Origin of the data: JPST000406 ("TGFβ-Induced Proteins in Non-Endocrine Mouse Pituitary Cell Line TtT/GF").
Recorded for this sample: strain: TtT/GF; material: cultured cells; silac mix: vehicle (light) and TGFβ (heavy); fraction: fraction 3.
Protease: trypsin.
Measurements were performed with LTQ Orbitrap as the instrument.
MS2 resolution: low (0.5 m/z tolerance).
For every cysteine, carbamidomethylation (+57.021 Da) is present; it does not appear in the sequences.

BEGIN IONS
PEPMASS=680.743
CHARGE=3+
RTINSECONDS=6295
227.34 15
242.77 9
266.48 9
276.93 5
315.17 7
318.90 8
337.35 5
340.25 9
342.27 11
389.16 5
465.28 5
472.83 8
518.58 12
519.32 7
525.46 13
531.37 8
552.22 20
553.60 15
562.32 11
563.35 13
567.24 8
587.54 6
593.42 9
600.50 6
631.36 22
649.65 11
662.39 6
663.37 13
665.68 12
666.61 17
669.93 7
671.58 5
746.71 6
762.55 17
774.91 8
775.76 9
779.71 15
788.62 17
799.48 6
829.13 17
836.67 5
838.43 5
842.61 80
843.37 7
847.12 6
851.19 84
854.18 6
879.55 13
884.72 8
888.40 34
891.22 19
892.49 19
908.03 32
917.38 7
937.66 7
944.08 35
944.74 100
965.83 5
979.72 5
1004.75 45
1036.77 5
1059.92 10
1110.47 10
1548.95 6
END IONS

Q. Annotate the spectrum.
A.
ion	m/z
y2	266.48
y3	337.35
y4	465.28
y5++	276.93
y6	666.61
y8	892.49
y10	1036.77
y16++	851.19
b2	227.34
b3	340.25
b9	1004.75
b12++	631.36
b15++	788.62
b17++	888.40
b18++	944.74
y7-NH3	762.55
y13-H2O++	671.58
b6-H2O	663.37
y7 or b15-H2O++	779.71

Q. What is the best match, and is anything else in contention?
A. LLLPEDPLISGLLNSQALK(+6), 99%

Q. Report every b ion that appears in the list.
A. b2, b3, b9, b12, b15, b17 and b18.

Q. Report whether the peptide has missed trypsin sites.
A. None.

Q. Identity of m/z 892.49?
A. The signal at m/z 892.49 is annotated y8: the last 8 residues (LLNSQALK), charge 1+.